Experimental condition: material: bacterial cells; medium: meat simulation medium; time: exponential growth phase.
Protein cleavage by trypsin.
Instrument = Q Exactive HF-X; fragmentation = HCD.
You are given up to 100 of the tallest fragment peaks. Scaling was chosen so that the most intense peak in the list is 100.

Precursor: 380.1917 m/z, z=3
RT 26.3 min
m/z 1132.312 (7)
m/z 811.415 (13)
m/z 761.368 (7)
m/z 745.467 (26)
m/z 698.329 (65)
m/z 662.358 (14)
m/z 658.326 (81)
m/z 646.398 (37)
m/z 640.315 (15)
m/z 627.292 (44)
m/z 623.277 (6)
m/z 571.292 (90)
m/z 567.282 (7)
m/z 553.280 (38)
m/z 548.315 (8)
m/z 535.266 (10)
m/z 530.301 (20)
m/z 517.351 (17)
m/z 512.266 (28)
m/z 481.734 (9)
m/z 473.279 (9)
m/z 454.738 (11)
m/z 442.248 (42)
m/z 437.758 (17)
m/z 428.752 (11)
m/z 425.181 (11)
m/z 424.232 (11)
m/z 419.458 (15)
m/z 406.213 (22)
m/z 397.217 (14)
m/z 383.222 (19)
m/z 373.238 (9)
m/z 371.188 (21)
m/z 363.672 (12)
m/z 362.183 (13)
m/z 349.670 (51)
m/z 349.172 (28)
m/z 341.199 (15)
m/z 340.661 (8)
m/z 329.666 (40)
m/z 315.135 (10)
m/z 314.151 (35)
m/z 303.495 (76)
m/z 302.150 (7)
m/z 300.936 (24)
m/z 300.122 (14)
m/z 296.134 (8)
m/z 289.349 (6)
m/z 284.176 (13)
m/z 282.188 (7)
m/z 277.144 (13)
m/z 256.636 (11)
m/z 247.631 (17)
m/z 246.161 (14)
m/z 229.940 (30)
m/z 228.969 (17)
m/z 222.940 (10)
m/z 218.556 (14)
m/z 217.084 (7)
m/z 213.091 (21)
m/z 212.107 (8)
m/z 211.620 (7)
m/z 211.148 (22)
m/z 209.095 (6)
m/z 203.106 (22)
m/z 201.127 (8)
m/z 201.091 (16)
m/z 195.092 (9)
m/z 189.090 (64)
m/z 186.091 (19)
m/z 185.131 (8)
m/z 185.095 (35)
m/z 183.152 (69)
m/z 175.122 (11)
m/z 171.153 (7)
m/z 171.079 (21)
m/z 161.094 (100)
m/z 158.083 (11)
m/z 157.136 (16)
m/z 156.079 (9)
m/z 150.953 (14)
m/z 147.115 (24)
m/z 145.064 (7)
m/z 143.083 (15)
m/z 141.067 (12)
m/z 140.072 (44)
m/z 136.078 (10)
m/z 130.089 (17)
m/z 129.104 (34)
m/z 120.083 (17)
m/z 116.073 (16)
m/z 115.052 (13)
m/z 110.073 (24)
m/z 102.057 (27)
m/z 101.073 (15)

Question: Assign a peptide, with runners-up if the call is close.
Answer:
  ETPLAN[Deamidated]EHAR: 99%

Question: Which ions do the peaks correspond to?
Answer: a1 = 102.06; imm H = 110.07; y1 = 175.12; a2 = 203.11; b2-18 = 213.09; y2 = 246.16; y4-18^2 = 247.63; y4^2 = 256.64; internal PLA = 282.19; y8^3 = 303.50; y5^2 = 314.15; y6-18^2 = 340.66; y6^2 = 349.67; y3 = 383.22; internal PLAN[Deamidated] = 397.22; y7^2 = 406.21; y8^2 = 454.74; y4 = 512.27; y5 = 627.29; y6 = 698.33; y7 = 811.42